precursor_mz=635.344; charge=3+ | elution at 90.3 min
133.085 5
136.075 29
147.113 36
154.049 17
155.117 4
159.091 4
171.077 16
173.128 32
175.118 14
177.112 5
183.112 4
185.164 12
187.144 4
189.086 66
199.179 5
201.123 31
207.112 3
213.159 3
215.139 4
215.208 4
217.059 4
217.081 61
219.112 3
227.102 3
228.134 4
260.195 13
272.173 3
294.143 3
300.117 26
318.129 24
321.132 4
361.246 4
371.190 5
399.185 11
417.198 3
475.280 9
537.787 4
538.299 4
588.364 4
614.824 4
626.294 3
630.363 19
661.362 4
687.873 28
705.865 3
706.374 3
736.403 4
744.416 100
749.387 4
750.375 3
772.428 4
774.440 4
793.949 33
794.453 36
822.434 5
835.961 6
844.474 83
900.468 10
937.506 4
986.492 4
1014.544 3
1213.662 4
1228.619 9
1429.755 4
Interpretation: SETVLDC(cam)IRELINTIK (prob. 0.99)
Modifications: carbamidomethylation on C7
Explained intensity: 75%
Bond coverage: 10 of 15
Neutral mass: 1903.010 Da
Order not fixed by the main ion series: S1-E2, C7-L11
Peak assignments:
133.085 5 none
136.075 29 none
147.113 36 y1
154.049 17 none
155.117 4 none
159.091 4 none
171.077 16 none
173.128 32 int. TV-28
175.118 14 none
177.112 5 none
183.112 4 int. TV-18
185.164 12 int. VL-28
187.144 4 int. TI-28
189.086 66 a2
199.179 5 none
201.123 31 int. TV
207.112 3 none
213.159 3 int. VL
215.139 4 int. TI
215.208 4 none
217.059 4 none
217.081 61 b2
219.112 3 none
227.102 3 none
228.134 4 int. IN
260.195 13 y2
272.173 3 none
294.143 3 none
300.117 26 b3-18
318.129 24 b3
321.132 4 none
361.246 4 y3
371.190 5 none
399.185 11 b4-18
417.198 3 b4
475.280 9 y4
537.787 4 none
538.299 4 none
588.364 4 y5
614.824 4 none
626.294 3 none
630.363 19 y10^2+
661.362 4 none
687.873 28 y11^2+
705.865 3 none
706.374 3 b12-18^2+
736.403 4 none
744.416 100 y12^2+
749.387 4 none
750.375 3 none
772.428 4 none
774.440 4 none
793.949 33 y13^2+
794.453 36 y13^2+ M+1
822.434 5 none
835.961 6 y14-17^2+
844.474 83 y14^2+
900.468 10 none
937.506 4 none
986.492 4 none
1014.544 3 none
1213.662 4 none
1228.619 9 none
1429.755 4 none

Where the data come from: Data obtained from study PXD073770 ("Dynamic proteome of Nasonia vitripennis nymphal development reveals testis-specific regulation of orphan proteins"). The sample comes from Nasonia vitripennis. Cleavage enzyme: trypsin. Source instrument: Q Exactive HF.